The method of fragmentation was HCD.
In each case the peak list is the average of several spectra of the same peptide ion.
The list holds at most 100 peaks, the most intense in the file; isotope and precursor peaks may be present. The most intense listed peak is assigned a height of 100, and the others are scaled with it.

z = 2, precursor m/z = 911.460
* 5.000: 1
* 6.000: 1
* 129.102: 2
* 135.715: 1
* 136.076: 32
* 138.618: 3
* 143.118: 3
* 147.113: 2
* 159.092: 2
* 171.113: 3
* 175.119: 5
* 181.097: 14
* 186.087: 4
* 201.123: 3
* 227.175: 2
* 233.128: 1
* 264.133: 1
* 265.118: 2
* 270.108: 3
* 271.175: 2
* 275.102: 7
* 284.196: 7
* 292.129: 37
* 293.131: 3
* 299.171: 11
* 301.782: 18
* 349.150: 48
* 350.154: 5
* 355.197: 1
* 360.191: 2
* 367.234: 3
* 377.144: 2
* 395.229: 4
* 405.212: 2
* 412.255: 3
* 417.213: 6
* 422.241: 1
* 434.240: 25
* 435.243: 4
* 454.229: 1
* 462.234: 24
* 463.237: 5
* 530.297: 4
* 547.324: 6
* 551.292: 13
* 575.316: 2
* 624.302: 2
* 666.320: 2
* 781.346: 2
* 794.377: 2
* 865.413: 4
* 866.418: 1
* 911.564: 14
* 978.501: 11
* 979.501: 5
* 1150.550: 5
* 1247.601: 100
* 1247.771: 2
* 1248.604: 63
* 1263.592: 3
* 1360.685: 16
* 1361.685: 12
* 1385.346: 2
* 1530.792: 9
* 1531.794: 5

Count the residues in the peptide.
16 residues.

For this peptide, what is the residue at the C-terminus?
R = arginine.

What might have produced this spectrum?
{"YQGIIPGDLAQDYNVR": "very high"}

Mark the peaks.
1247.601: y11, 1248.604: y11 M+1, 349.150: b3, 292.129: b2, 136.076: imm Y, 434.240: a4, 462.234: b4, 1360.685: y12, 551.292: y4, 1361.685: y12 M+1, 299.171: int QGI, 978.501: y8, 1530.792: y14, 275.102: b2-NH3, 284.196: int GII, 547.324: a5, 979.501: y8 M+1, 463.237: b4 M+1, 350.154: b3 M+1, 1531.794: y14 M+1, 1150.550: y10, 175.119: y1, 435.243: a4 M+1, 186.087: int QG, 865.413: y7, 293.131: b2 M+1, 171.113: int GI, 143.118: int GI-CO, 412.255: int QGII, 270.108: int PGD, 227.175: int II, 575.316: b5, 666.320: y5, 794.377: y6, 624.302: y11^2, 454.229: int PGDLA, 866.418: y7 M+1, 264.133: a2

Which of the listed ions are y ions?
y1, y4, y5, y6, y7, y8, y10, y11, y12 and y14.

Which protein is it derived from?
Prophage integrase IntF (intF, P71298), residues 244 to 259.

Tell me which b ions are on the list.
b2, b3, b4 and b5.